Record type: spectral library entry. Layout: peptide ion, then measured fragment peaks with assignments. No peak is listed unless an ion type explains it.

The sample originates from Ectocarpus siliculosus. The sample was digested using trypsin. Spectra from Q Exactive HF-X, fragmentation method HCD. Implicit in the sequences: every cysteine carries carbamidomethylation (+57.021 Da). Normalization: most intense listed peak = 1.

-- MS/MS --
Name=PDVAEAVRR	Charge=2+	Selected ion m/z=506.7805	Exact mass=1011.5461
m/z        Int.       label
================================
72.082     0.151      immonium V
84.045     0.070      immonium E-H2O
88.040     0.045      immonium D
102.056    0.065      immonium E
112.087    0.077      immonium R-NH3
175.119    0.553      y1+
185.092    0.095      a2+
213.087    0.381      b2+
312.156    0.147      b3+
400.741    1.000      y7++
458.254    0.082      y8++
484.302    0.045      y4-NH3+
498.268    0.155      prec-NH3++
501.330    0.064      y4+
613.343    0.072      y5-NH3+
630.367    0.046      y5+
684.382    0.056      y6-NH3+
701.406    0.079      y6+
838.441    0.068      b8+
Match confidence: almost certain